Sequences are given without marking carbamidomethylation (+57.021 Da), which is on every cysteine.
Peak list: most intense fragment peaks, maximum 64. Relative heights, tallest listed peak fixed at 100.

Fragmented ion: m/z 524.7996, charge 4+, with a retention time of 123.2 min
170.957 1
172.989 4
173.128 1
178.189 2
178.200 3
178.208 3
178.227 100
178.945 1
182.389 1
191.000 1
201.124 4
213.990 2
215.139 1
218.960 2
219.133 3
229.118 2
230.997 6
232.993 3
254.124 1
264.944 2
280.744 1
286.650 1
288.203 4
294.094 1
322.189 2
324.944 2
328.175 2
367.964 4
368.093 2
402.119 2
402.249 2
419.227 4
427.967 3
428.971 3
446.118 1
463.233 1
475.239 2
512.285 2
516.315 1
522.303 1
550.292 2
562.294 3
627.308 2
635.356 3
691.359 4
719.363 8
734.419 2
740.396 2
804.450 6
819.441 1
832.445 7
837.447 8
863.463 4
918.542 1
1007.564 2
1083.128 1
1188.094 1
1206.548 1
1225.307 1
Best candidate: VEIAHIAELIGLPLDHVEK 0.90
Mass error: +0.7 ppm
Matched intensity: 15%
Backbone bonds with an ion: 9 of 18
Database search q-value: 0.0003
Observed mass: 2095.169 Da
Residues the ladder does not order: V1-E2, I3-H5, I6-A7, G11-L12, H16-K19
Annotated peaks: 512.285 = y4 | 627.308 = y5 | 740.396 = y6 | 837.447 = y7 | 419.227 = y7(2+) | 1007.564 = y9 | 229.118 = b2 | 550.292 = b5 | 734.419 = b7 | 863.463 = b8 | 819.441 = y7-H2O | 201.124 = a2 | 522.303 = a5

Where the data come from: Origin (species): Arabidopsis thaliana. Sample details: strain: Col-0; method: IP-MS, 140 min gradient, Orbitrap. Proteins were proteolysed with trypsin. Peptide fragmentation: HCD.